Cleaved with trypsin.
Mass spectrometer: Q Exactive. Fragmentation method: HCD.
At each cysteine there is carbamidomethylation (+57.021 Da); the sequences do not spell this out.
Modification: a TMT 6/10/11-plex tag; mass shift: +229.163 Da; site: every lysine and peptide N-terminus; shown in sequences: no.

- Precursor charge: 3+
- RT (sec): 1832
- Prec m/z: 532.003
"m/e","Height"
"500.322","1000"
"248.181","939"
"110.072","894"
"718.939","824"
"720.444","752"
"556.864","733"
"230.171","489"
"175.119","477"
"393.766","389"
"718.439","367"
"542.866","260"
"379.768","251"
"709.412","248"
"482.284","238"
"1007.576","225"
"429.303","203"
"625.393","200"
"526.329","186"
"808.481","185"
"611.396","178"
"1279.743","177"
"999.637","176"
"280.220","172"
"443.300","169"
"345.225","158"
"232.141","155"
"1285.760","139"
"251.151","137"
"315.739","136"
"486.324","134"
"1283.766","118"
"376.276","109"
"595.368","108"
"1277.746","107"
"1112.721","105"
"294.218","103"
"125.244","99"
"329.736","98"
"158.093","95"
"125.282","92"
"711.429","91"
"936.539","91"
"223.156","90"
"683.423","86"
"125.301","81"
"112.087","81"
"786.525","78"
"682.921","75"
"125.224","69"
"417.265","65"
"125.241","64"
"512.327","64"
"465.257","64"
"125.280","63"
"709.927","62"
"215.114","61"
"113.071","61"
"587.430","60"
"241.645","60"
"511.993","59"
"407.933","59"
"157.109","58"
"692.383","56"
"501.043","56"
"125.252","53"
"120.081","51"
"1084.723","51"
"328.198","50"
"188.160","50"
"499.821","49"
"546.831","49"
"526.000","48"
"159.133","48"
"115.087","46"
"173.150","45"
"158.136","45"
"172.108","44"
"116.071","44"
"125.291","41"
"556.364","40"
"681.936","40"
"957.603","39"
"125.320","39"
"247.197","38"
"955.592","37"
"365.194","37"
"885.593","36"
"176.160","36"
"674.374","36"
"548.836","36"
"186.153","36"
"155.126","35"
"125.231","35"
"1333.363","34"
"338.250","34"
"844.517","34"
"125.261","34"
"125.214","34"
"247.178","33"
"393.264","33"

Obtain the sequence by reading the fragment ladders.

From precursor m/z 532.003 and charge 3+, the neutral mass comes to 1592.987 Da.

We read the y series from the C-terminus, starting from water plus a proton (19.018):
y1 175.119: +156.101 = R
y2 232.141: +57.022 = G
y3 345.225: +113.084 = L/I
y4 482.284: +137.059 = H
y5 595.368: +113.084 = L/I
y6 709.412: +114.044 = N
y7 808.481: +99.069 = V
y8 936.539: +128.058 = Q
y9 1007.576: +71.037 = A
The gap from the last y ion to the whole peptide (MH+) is 586.42, which corresponds to K(+229.16) with the terminal +229.16

From a start of one proton (1.007), the b ions read from the N-terminal end:
b1 587.430: +586.423 = K(+229.16) with the terminal +229.16
b3 786.525: +199.095 = a mass that would fit A + Q
b4 885.593: +99.068 = V
b5 999.637: +114.044 = N
b6 1112.721: +113.084 = L/I

The matching peptide is KAQVNIHIGR; 1592.988 Da is its calculated mass. Telling L from I takes more than these masses.

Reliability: secure, 99%
Interpreted peaks:
- 110.072: Imm-H
- 112.087: Imm-R-NH3
- 157.109: y1-H2O
- 158.093: y1-NH3
- 175.119: y1
- 215.114: y2-NH3
- 223.156: internal-IH-CO
- 230.171: tag ion
- 232.141: y2
- 241.645: y4++
- 251.151: internal-IH
- 294.218: b1++
- 328.198: y3-NH3
- 329.736: b2++
- 345.225: y3
- 365.194: internal-NIH
- 393.766: b3++
- 443.300: b4++
- 465.257: y4-NH3
- 482.284: y4
- 500.322: b5++
- 526.000: prec-H2O+++
- 526.329: prec-NH3+++
- 556.864: b6++
- 587.430: b1
- 595.368: y5
- 625.393: b7++
- 681.936: b8++
- 692.383: y6-NH3
- 709.412: y6
- 786.525: b3
- 808.481: y7
- 885.593: b4
- 936.539: y8
- 999.637: b5
- 1007.576: y9
- 1084.723: a6
- 1112.721: b6